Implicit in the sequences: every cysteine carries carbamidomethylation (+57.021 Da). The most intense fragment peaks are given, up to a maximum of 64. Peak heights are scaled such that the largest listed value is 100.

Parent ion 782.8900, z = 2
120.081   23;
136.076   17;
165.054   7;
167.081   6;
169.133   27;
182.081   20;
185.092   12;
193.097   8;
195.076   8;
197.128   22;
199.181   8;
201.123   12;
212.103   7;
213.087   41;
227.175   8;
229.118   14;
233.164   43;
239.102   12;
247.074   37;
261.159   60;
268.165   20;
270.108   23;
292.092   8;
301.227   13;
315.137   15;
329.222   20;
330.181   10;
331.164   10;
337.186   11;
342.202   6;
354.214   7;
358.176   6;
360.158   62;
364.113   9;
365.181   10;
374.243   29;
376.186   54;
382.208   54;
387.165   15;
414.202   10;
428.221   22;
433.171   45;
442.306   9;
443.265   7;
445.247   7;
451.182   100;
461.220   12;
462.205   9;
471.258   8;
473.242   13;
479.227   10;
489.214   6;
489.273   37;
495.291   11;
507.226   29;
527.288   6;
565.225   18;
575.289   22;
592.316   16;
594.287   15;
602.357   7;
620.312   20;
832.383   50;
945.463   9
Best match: MDIFLLPVANPDGY 0.99
Modifications: none | Formula: C73H109N15O21S | Precursor error: +0.7 ppm | Cleavages seen: 9 of 13 | Protein: Carboxypeptidase A4 (CPA4, Q9UI42) | Position in protein: 215-228 | Protein's organism: Homo sapiens | Neutral mass: 1563.765 Da | Order not fixed by the main ion series: M1-D2, P7-A9, P11-D12
Peak annotations:
- 182.08: y1
- 239.10: y2
- 451.18: y4
- 565.23: y5
- 832.38: y8
- 945.46: y9
- 247.07: b2
- 360.16: b3
- 507.23: b4
- 620.31: b5
- 433.17: y4-H2O
- 489.21: b4-H2O
- 592.32: a5
- 268.17: internal-PVA
- 270.11: internal-PDG
- 374.24: internal-IFL
- 376.19: internal-DIF
- 382.21: internal-PVAN
- 489.27: internal-DIFL
- 594.29: internal-PVANPD
- 120.08: immonium F
- 136.08: immonium Y

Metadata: The sample analysed here came from Homo sapiens. Fragmented by HCD.